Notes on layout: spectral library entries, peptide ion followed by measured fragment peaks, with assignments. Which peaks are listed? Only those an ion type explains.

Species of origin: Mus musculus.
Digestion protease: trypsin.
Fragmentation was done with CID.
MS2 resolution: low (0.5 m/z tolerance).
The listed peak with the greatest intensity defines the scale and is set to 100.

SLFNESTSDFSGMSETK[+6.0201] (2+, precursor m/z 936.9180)
470.28 92 y4+
574.11 28 b5-NH3+
591.29 41 b5+
658.20 62 y6+
659.17 26 y6+ iso1
678.28 20 b6+
745.34 90 y7+
746.32 26 y7+ iso1
763.60 16 y14++
836.89 18 y15++
892.43 32 y8+
893.31 20 y8+ iso1
1007.38 49 y9+
1008.43 17 y9+ iso1
1094.46 91 y10+
1095.46 43 y10+ iso1
1110.42 18 b10-H2O+
1111.49 23 b10-NH3+
1195.52 68 y11+
1196.48 34 y11+ iso1
1197.44 37 b11-H2O+
1282.53 100 y12+
1283.53 88 y12+ iso1
1403.60 22 b13+
1411.50 31 y13+
1525.61 24 y14+
Confidence: 99%